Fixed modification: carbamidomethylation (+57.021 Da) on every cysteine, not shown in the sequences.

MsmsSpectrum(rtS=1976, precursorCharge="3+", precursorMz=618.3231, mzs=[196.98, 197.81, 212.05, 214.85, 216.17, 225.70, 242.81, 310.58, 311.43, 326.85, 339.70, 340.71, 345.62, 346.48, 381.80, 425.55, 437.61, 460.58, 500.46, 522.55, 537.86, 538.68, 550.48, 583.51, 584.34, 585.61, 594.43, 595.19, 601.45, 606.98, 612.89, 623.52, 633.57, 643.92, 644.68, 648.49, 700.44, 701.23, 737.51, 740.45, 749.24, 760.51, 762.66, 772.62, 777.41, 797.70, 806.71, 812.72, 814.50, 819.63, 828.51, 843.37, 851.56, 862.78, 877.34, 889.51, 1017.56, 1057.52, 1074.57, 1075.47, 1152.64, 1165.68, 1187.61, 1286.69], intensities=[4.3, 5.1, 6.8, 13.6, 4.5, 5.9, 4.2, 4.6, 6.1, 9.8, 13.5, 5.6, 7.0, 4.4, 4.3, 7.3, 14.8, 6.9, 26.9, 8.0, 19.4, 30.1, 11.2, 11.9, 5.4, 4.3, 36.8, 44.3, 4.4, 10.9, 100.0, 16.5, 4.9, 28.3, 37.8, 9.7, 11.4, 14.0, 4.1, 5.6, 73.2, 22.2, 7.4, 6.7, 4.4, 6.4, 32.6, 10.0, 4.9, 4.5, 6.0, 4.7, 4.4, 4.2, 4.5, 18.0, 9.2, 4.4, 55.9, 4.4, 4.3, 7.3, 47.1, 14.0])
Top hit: QLDPLVLGQEHYDVAR (confidence 0.99)
PTMs: none | Calculated mass: 1851.9479 Da | Error: -0.2 ppm | Explained intensity: 47% | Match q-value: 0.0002 | Measured neutral mass: 1851.947 Da | Order not shown by the fragments: Q1-L2, Y12-R16
Identified fragments: y13++ at 749.24 | y9+ at 1074.57 | y10+ at 1187.61 | y10++ at 594.43 | y14++ at 806.71 | y11++ at 643.92 | y8-H2O++ at 500.46 | y6+ at 760.51 | y9++ at 537.86 | y7+ at 889.51 | y5+ at 623.52 | y11+ at 1286.69 | y12++ at 700.44 | b11-H2O++ at 606.98 | b6-H2O+ at 648.49 | y8+ at 1017.56 | y9+ 13C at 1075.47 | y9-NH3+ at 1057.52

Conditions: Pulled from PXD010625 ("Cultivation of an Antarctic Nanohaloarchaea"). Sample conditions: run type: fraction series; organism: Candidatus Nanohaloarchaeum antarcticus with Halorubrum lacusprofundi (enrichment co-culture); material: cells (whole cell protein extract); extract: SDS-PAGE gel slice, in-gel trypsin digest; fraction: gel slice below 52 kDa. The digest was prepared with trypsin. The instrument in this experiment was Orbitrap Fusion Lumos. Fragment tolerance: 0.5 m/z.